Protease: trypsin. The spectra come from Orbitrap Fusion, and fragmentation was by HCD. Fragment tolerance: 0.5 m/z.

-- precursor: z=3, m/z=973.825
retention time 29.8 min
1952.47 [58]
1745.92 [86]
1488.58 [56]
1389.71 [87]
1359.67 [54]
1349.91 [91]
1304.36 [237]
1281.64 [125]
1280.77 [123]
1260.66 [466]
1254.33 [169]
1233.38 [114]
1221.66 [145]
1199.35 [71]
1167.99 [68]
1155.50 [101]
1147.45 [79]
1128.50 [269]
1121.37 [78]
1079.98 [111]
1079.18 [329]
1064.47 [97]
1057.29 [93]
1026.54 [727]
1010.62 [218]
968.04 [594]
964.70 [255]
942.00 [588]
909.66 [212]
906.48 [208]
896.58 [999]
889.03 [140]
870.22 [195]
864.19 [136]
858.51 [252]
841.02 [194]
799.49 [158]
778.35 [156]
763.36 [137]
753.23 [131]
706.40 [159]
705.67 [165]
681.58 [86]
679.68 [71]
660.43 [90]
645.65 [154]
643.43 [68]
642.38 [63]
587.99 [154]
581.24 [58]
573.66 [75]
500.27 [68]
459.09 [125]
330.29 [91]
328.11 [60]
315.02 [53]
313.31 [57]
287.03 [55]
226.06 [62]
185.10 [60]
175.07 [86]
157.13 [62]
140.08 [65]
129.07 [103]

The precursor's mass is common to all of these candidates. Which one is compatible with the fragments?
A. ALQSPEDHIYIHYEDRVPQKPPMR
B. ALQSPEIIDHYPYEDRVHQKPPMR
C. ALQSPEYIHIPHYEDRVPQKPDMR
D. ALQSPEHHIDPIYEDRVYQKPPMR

Answer D: ALQSPEHHIDPIYEDRVYQKPPMR. Counting the matched b and y ions gives 10 for A, 11 for B, 6 for C and 16 for D.

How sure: firm
Assignments: y(1) at 175.07, b(2) at 185.10, b(3) at 313.31, y(5)(2+) at 315.02, y(4) at 500.27, y(9)(2+) at 587.99, y(10)(2+) at 645.65, b(7) at 763.36, y(20)(3+) at 841.02, y(14)(2+) at 896.58, parent-H2O(3+) at 968.04, y(16)(2+) at 1010.62, y(17)(2+) at 1079.18, b(10) at 1128.50, y(18)(2+) at 1147.45, y(20)(2+) at 1260.66, y(21)(2+) at 1304.36, b(15) at 1745.92